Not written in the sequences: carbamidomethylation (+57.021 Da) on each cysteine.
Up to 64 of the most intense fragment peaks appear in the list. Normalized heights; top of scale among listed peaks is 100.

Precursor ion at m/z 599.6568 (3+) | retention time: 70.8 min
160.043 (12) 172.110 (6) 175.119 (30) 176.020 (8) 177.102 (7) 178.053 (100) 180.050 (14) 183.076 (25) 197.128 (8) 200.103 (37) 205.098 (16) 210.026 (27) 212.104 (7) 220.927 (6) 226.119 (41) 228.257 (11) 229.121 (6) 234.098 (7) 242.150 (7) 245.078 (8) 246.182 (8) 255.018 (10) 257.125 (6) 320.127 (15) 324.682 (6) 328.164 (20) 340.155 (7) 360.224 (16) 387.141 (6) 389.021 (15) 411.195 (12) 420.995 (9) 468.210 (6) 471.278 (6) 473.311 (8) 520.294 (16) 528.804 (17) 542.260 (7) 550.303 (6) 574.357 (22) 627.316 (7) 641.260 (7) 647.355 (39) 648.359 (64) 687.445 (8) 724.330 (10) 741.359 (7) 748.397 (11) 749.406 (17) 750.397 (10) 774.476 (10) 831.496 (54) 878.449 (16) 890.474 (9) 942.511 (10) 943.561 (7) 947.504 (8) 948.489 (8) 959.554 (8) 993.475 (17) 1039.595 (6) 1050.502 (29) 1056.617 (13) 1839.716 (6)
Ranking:
#1 AQQLDANPQGSLTLNVK: firm, 99%
Modified residues: none
Molecular formula: C76H129N23O27
Precursor error: +3.2 ppm
Bonds covered: 12 of 16
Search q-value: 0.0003
Order taken from the database: A1-Q2, L4-A6, V16-K17
Peak identities:
  831.496 y8
  200.103 b2
  183.076 b2-NH3
  574.357 y5
  328.164 b3
  528.804 y10++
  360.224 y3
  520.294 y10-NH3++
  1056.617 y10
  774.476 y7
  724.330 b7-NH3
  246.182 y2
  687.445 y6
  473.311 y4
  959.554 y9
  741.359 b7
  627.316 b6
  1039.595 y10-NH3
  471.278 y9-H2O++
  172.110 a2
Probable second peptide in the scan: FGDETPFIDR (2+), giving y1 175.119, b2 205.098, b3 320.127, y4 550.303, y5 647.355, y6 748.397

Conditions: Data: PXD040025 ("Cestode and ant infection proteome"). Sample species: Temnothorax nylanderi. Proteins were proteolysed with trypsin. Mass spectrometer: Q Exactive HF. Fragmentation method: HCD.